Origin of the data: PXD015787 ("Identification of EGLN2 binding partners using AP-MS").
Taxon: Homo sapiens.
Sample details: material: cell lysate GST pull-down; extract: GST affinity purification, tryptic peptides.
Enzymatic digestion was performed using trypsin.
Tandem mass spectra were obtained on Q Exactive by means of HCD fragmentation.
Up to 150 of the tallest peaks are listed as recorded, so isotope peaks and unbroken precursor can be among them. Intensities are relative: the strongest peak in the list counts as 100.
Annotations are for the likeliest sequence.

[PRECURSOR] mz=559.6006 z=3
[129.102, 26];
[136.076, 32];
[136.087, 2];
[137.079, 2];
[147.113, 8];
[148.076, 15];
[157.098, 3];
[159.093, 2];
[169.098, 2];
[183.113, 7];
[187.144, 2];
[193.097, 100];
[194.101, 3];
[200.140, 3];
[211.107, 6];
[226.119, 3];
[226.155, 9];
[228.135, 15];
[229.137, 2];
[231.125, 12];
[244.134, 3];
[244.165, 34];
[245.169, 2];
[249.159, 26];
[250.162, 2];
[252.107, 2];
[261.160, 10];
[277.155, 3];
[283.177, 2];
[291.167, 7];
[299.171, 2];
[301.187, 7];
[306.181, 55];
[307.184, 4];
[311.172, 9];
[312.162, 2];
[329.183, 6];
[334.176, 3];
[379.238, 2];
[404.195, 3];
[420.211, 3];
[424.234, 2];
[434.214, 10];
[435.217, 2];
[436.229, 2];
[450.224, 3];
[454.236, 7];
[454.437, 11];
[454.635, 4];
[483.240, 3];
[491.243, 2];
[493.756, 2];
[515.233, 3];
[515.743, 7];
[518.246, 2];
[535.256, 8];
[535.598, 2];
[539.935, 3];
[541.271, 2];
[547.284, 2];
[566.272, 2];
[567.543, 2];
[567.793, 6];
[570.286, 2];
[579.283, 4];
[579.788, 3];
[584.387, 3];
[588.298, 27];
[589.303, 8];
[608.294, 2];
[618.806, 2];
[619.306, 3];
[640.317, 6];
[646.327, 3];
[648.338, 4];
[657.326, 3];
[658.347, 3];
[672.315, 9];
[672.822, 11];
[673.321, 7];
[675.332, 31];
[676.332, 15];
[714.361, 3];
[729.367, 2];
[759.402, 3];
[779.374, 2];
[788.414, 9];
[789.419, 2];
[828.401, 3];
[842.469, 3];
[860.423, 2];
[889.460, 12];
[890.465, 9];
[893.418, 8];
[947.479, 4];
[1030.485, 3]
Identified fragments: 147.113 -> y1 +K, 244.165 -> y2 +P, 404.195 -> y3 +C(cam), 518.246 -> y5 +GG, 515.233 -> y9++, 579.283 -> y10++ +K, 672.315 -> y12++ +AD, 334.176 -> b2 +(cam)-YI, 648.338 -> b5 +ADK, 450.224 -> b7++ +HN, 129.102 -> y1-H2O, 226.155 -> y2-H2O, 714.361 -> y7-CH4SO, 828.401 -> y8-CH4SO, 547.284 -> y10-CH4SO++, 640.317 -> y12-CH4SO++, 193.097 -> a1, 306.181 -> a2, 228.135 -> internal LGG, 136.076 -> immonium Y, 137.079 -> immonium Y iso1, 194.101 -> a1 iso1, 229.137 -> internal LGG iso1, 245.169 -> y2 iso1, 307.184 -> a2 iso1, 579.788 -> y10++ iso1, 672.822 -> y12++ iso1, 673.321 -> y12++ iso2
First choice: (cam)-YIADKHNM(ox)LGGC(cam)PK - 70%; else other - 30%